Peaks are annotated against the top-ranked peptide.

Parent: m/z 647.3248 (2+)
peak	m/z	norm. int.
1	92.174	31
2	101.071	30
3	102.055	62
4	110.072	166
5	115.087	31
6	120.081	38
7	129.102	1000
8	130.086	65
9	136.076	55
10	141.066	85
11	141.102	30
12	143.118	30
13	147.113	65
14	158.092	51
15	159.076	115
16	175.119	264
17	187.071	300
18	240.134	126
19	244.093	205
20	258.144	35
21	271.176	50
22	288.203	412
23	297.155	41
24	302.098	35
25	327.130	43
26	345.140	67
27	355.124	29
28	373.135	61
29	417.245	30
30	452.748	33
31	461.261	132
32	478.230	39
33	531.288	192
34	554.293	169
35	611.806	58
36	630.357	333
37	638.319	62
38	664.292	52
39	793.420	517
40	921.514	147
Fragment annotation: y1 +R (175.119) | y2 +I (288.203) | y3 +E (417.245) | y4 +N (531.288) | y5 +V (630.357) | y6 +Y (793.420) | y7 +K (921.514) | y7++ (461.261) | y9++ +GE (554.293) | y10++ +D (611.806) | b2 +AD (187.071) | b3 +G (244.093) | b4 +E (373.135) | b6 +KY (664.292) | y1-NH3 (158.092) | y2-NH3 (271.176) | y7-NH3++ (452.748) | b4-H2O (355.124) | a2 (159.076) | a4 (345.140) | prec-H2O++ (638.319) | internal EK-H2O (240.134) | internal EK (258.144) | internal DGE (302.098) | internal GEKY (478.230) | Imm-E (102.055) | Imm-Y (136.076)
Leading candidate: ADGEKYVNEIR
Estimated probability: 99%
Modifications: none | Chemical formula: C55H88N16O20 | Calculated mass: 1292.6361 Da | Error: -0.8 ppm | Share of listed intensity explained: 69% | Bond coverage: 10 of 10

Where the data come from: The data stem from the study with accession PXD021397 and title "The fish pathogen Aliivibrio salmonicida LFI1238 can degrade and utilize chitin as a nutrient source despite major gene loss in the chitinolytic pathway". In terms of species, the sample is from Aliivibrio salmonicida LFI1238. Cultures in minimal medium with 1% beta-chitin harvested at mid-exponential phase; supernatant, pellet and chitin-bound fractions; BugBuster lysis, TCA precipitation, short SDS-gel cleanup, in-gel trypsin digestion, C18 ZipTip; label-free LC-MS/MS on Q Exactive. Recorded for this sample: strain: LFI1238; medium: minimal medium with 1% beta-chitin as sole carbon source; time: mid-exponential phase. Protease for the digest: trypsin. Recorded with HCD fragmentation (instrument: Q Exactive).